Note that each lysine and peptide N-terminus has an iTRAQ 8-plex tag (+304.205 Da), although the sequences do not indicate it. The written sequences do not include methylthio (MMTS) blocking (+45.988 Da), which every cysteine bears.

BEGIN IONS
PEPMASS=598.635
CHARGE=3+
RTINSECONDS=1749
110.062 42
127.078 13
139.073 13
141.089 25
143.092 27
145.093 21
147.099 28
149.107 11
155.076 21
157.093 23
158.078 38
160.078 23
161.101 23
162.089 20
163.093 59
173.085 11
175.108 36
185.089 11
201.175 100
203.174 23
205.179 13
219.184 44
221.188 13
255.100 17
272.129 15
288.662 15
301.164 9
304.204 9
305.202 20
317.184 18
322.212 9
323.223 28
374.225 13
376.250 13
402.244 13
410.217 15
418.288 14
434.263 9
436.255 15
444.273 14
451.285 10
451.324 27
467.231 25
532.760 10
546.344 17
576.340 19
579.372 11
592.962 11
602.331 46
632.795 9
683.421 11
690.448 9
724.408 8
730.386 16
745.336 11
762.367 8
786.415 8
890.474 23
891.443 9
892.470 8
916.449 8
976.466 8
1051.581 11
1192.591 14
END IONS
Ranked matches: {"RDQDNMQAELNR": "fairly high, 90%"}
Modified residues: only the fixed ones
Elemental formula: C64[13C]7H120N25[15N]O26S
Calculated monoisotopic mass: 1792.8793 Da
Bonds covered: 6 of 11
Organism: Homo sapiens
Measured neutral mass: 1792.883 Da
Order taken from the database: R1-D2, Q3-D4, A8-E9, L10-R12
Labelled peaks: 402.244 y3 | 602.331 y5 | 730.386 y6 | 576.340 b2 | 410.217 b4^2 | 467.231 b5^2 | 532.760 b6^2 | 1192.591 b7 | 916.449 b5-NH3 | 592.962 precursor-NH3^3

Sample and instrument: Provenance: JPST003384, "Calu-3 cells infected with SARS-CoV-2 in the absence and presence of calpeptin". Source species: Homo sapiens. Experimental condition: strain: Calu-3; material: cells. Digestion enzyme: trypsin. Measurements were performed with TripleTOF 5600 as the instrument.